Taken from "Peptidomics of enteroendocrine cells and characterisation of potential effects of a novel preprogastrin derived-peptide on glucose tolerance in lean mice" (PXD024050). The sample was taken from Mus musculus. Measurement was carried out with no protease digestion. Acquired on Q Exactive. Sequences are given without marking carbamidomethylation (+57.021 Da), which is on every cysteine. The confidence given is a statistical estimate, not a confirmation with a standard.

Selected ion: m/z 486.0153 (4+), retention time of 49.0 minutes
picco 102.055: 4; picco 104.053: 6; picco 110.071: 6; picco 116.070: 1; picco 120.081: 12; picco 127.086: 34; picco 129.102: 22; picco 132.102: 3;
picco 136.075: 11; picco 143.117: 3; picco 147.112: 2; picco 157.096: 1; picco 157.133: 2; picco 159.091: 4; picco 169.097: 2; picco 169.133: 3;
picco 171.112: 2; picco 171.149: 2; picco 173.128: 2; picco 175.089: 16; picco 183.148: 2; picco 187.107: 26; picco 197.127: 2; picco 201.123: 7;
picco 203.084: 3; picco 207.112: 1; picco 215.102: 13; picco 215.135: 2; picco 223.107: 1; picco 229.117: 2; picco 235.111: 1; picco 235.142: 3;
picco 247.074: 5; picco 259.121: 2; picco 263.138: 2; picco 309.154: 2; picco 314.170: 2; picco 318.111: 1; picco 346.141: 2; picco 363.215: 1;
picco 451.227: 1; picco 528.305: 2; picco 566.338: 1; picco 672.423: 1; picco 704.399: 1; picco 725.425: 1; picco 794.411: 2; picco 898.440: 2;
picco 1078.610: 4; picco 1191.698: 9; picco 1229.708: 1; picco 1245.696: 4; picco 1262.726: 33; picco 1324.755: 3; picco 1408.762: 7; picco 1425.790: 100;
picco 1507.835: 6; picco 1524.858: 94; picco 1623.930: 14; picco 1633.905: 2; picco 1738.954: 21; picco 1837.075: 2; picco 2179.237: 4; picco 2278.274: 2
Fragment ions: 1425.790: y12 | 1524.858: y13 | 1262.726: y11 | 187.107: internal DV-28 | 1738.954: y15 | 175.089: a2 | 1623.930: y14 | 215.102: internal DV | 136.075: immonium Y | 1191.698: y10 | 1408.762: y12-17 | 1507.835: y13-17 | 104.053: immonium M | 247.074: internal MD | 1078.610: y9 | 1245.696: y11-17 | 203.084: b2 | 235.142: internal VY-28 | 314.170: internal DVV | 346.141: internal MDV | 794.411: y7 | 263.138: internal VY | 318.111: b3 | 704.399: y12-18^2+
Top candidate: AMDVVYALKRQGRTLYG
Confidence in the match: confident, 99%
Other contenders: none found
Formula: C86H141N25O24S | Calculated monoisotopic mass: 1940.0302 Da | Explained intensity: 72% | Precursor neutral mass: 1940.032 Da